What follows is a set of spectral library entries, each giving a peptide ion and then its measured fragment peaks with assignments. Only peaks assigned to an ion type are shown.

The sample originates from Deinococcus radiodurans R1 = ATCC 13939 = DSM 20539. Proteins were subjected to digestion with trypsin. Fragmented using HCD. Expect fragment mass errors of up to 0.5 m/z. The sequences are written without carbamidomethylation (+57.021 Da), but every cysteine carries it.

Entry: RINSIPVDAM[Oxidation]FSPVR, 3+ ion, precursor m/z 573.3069
	584.44: 100 b5+
	895.68: 47 b8+
	471.38: 47 b4+
	585.45: 43 b5+ 13C
	458.36: 36 y4+
	938.59: 33 y8+
	605.45: 33 y5+
	615.52: 28 y11-H2O++
	752.52: 26 y6+
	175.24: 25 y1+
	966.73: 18 b9+
	371.31: 18 y3+
	453.35: 17 b4-H2O+
	567.87: 17 y10++
	1134.76: 16 y10+
	606.37: 16 y5+ 13C
	780.57: 16 b7+
	674.46: 15 b12++
Estimated probability: 99%